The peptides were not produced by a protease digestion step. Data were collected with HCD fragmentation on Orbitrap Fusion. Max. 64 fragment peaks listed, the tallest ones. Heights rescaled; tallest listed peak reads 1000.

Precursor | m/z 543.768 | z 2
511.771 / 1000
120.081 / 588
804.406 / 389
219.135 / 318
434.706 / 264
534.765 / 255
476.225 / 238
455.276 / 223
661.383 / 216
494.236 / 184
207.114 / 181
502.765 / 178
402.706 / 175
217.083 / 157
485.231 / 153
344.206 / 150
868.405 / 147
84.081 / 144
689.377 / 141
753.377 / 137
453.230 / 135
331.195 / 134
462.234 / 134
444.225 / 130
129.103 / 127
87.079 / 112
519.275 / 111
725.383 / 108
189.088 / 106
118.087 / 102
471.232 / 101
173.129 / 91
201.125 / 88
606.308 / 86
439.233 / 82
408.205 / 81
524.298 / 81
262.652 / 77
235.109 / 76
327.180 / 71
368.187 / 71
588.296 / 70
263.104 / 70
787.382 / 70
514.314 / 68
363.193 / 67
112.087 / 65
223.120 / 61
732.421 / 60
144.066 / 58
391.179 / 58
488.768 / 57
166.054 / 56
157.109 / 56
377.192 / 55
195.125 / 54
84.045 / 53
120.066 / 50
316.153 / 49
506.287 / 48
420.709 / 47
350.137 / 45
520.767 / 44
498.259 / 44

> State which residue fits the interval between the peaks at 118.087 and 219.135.
The observed gap, 101.048, agrees with the residue mass of threonine (T), 101.048.

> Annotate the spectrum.
mz,ion
118.087,y1
219.135,y2
391.179,b3
519.275,b4
606.308,b5
753.377,b6
377.192,b6²⁺
868.405,b7
434.706,b7²⁺
485.231,b8²⁺
201.125,y2-H2O
316.153,y3-H2O
327.180,b3-CH4SO
455.276,b4-CH4SO
588.296,b5-H2O
689.377,b6-CH4SO
368.187,b6-H2O²⁺
804.406,b7-CH4SO
476.225,b8-H2O²⁺
725.383,a6
511.771,prec-CH4SO²⁺
534.765,prec-H2O²⁺
350.137,int SFD
84.081,K-NH3 immonium
112.087,R-NH3 immonium
120.081,F immonium

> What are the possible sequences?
{"RM(ox)SKSFDTV": "almost certain, 99%"}

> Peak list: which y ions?
y1 and y2.

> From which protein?
rRNA N(6)-adenosine-methyltransferase METTL5 (METTL5, Q9NRN9), residues 115 to 123.

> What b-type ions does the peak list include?
b3, b4, b5, b6, b7 and b8.

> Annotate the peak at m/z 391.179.
At m/z 391.179: b3, corresponding to the first 3 residues (RMS), charge 1+.